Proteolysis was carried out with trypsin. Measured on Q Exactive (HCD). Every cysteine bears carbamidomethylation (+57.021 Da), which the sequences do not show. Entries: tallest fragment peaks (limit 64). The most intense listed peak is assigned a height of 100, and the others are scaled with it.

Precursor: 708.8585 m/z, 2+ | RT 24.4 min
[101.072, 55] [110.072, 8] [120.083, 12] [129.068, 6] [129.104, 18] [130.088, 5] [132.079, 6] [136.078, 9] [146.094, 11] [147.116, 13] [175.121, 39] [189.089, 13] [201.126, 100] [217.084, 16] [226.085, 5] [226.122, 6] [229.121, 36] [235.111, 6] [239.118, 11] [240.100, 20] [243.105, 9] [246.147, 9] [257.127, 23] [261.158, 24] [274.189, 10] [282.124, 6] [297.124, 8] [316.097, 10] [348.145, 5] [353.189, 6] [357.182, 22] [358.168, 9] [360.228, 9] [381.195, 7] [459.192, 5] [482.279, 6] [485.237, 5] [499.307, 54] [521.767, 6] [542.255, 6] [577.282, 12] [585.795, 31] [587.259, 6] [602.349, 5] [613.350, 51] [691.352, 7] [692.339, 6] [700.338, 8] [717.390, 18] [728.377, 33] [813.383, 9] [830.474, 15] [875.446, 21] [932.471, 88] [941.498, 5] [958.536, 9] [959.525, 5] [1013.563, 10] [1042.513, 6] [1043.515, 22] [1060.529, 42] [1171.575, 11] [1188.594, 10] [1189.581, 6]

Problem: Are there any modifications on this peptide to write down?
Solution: None.

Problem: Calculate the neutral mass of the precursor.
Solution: 1415.702 Da = 2 × (m/z − 1.00728).

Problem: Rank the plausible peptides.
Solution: DIQQGFDNPQVR
Match confidence: very high
Other contenders: none

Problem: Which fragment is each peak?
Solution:
y1 +R 175.121
y2 +V 274.189
y4 +PQ 499.307
y5 +N 613.350
y6 +D 728.377
y7 +F 875.446
y8 +G 932.471
y9 +Q 1060.529
y10 +Q 1188.594
b2 +DI 229.121
b3 +Q 357.182
b4 +Q 485.237
y4-NH3 482.279
y9-H2O 1042.513
y9-NH3 1043.515
y9-H2O^2+ 521.767
y10-NH3 1171.575
y10-H2O^2+ 585.795
a2 201.126
p-NH3^2+ 700.338
internal PQ 226.122
internal QQ 257.127
Imm-Q 101.072
Imm-F 120.083